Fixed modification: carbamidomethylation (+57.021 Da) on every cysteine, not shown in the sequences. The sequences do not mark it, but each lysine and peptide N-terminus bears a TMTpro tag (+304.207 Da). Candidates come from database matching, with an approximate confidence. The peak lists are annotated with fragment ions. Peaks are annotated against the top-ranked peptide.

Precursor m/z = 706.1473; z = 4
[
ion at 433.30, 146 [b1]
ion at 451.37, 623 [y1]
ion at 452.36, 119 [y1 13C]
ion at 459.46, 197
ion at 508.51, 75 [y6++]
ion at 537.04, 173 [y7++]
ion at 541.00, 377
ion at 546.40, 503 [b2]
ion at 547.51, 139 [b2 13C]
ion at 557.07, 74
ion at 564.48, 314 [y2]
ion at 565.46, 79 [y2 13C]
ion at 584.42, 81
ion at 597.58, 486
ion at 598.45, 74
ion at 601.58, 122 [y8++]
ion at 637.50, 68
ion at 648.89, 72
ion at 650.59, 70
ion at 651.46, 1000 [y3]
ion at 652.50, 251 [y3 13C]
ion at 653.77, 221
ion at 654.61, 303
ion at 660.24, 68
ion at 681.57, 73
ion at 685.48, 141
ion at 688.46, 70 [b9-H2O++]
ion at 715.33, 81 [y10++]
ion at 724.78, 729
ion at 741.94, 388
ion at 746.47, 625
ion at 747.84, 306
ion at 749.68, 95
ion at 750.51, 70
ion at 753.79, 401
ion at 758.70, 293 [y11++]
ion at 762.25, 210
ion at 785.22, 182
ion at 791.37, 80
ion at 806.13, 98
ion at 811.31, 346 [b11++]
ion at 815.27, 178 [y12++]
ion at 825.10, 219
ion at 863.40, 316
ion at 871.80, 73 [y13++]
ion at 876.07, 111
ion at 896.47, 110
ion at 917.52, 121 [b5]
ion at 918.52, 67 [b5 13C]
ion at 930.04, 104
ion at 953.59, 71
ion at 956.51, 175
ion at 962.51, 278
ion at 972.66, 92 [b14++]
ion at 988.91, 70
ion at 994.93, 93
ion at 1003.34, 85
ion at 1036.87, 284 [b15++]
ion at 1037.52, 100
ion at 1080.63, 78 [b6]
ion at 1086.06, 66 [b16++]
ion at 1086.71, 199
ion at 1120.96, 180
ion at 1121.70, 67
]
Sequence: QINQEYLISQVEGHQVSLK
Chance of being right: 99%
Other candidates: n/a
Modified residues: only the fixed ones
Elemental formula: C113[13C]14H207N29[15N]4O38
Share of listed intensity explained: 41%
Bonds covered: 15 of 18
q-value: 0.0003
Protein match: EKC/KEOPS complex subunit TPRKB (TPRKB, Q9Y3C4)
Location: 116-134
Order taken from the database: N3-E5, Q10-V11

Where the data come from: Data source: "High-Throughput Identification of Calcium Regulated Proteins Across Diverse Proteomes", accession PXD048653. Taxon: Homo sapiens. Experimental condition: strain: HEK293T; material: cell lysate, soluble fraction after heating; treatment: thermal gradient 42-62 °C (PISA); fraction: 3. Protease for the digest: trypsin. Instrument: Orbitrap Eclipse (fragmentation by CID). Expect fragment mass errors of up to 0.5 m/z.